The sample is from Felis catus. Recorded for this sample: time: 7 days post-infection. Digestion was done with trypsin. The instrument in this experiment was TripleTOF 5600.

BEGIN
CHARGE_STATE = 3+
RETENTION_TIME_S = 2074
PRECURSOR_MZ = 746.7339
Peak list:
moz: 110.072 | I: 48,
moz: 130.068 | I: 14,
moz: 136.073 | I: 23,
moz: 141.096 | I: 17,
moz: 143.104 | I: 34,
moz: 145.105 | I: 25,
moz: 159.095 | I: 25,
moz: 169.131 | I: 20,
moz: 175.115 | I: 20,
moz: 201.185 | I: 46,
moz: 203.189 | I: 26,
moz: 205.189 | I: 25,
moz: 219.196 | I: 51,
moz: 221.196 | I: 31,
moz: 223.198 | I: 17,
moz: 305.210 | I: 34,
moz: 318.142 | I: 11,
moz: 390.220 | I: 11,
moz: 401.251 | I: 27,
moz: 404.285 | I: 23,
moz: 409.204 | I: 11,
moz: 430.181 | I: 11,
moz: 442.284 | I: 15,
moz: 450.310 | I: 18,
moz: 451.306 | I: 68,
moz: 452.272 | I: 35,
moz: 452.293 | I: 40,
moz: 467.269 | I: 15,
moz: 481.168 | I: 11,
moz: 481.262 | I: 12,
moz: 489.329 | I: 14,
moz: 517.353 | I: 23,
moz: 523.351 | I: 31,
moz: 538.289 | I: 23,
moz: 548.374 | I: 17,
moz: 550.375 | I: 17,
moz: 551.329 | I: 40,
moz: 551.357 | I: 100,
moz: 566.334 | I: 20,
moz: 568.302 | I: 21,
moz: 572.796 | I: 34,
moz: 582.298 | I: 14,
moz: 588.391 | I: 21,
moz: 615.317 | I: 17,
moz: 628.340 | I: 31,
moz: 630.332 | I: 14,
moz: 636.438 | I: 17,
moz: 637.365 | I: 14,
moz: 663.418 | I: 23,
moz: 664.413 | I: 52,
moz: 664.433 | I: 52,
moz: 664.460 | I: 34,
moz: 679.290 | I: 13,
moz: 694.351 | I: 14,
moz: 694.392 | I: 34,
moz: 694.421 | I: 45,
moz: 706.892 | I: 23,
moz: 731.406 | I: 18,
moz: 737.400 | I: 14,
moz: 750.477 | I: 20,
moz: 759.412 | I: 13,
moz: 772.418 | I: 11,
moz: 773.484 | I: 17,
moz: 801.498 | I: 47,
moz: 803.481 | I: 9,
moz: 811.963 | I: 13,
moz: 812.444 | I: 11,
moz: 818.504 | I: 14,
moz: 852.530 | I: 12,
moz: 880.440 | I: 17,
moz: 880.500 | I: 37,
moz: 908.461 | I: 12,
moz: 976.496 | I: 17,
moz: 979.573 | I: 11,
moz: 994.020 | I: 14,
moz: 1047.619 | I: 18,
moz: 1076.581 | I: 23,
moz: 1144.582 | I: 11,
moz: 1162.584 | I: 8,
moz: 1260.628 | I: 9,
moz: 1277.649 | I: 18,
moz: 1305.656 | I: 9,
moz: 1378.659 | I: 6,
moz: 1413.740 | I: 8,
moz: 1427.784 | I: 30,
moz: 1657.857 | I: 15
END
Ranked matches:
  (+304.21)-FVIHC(+57.02)NSPVWGADK(+304.21)	near certain
Modified residues: an iTRAQ 8-plex tag on the N-terminus, carbamidomethylation on C5 and an iTRAQ 8-plex tag on K14; Chemical formula: C88[13C]14H156N26[15N]2O26S; Monoisotopic mass: 2237.1877 Da; Mass error: -3.5 ppm; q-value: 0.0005; From protein: Macro domain-containing protein (MACROH2A1, A0ABI7XP10); Species: Felis catus; Measured neutral mass: 2237.180 Da
Peak identities:
y2	566.334
y4	694.392
y5	880.500
b1	452.272
b2	551.357
b3	664.433
b4	801.498
b4^2	401.251
b5^2	481.262
b6^2	538.289
b7	1162.584
b8^2	630.332
y9-17	1260.628
b7-18	1144.582
b7-18^2	572.796
a2	523.351
a3	636.438
H immonium	110.072
W immonium	159.095